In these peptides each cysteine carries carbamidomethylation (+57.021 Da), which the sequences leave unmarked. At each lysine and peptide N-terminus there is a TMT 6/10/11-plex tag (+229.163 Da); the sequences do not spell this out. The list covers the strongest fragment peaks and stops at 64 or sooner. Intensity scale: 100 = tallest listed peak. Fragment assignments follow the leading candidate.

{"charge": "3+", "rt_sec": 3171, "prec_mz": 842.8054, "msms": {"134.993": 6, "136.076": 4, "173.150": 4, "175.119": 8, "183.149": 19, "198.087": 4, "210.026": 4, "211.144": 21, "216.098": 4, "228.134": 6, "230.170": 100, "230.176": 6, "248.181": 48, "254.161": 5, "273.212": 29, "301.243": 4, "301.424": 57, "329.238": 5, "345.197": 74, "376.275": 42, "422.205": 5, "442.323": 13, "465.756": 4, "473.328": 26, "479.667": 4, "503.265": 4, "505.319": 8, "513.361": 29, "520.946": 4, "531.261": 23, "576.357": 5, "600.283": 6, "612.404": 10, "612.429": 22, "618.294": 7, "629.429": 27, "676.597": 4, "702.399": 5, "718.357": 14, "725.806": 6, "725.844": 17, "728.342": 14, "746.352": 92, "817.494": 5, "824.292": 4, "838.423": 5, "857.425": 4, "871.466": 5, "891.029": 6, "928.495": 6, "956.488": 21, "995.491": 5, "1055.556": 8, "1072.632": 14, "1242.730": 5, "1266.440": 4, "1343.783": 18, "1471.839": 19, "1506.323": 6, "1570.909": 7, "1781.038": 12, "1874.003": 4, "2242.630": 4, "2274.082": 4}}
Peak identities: 376.275 = y_1 +K; 473.328 = y_2 +P; 629.429 = y_3 +R; 1072.632 = y_7; 1242.730 = y_9 +AV; 1343.783 = y_10 +T; 1471.839 = y_11 +Q; 1570.909 = y_12 +V; 1781.038 = y_14 +PL; 891.029 = y_14(2+); 345.197 = b_1 +N(deam); 531.261 = b_3 +GE; 618.294 = b_4 +S; 746.352 = b_5 +Q; 956.488 = b_7 +PL; 1055.556 = b_8 +V; 612.404 = y_3-NH3; 600.283 = b_4-H2O; 728.342 = b_5-H2O; 503.265 = a_3; 718.357 = a_5; 928.495 = a_7; 183.149 = internal PL-CO; 198.087 = internal SQ-H2O; 211.144 = internal PL; 216.098 = internal SQ; 228.134 = internal VQ; 254.161 = internal RP; 230.170 = intact tag
Best hit: N(deam)GESQPLVQTAVTNIDRPK (0.99)
Modifications: deamidation on N1
Intensity explained: 63%
Observed mass: 2525.394 Da

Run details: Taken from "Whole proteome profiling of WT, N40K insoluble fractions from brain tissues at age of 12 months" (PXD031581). The sample comes from Mus musculus. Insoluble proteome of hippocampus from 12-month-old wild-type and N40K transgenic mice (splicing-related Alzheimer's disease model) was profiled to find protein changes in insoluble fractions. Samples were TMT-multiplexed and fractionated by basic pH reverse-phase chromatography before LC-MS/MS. Sample details: run type: fraction series; material: hippocampus; time: 12 months of age; extract: RIPA-insoluble fraction (8 M urea, 2% SDS); tmt mix: wild type and N40K transgenic; fraction: 36. The peptides result from digestion with trypsin. Precursors were fragmented using HCD; instrument: Q Exactive HF.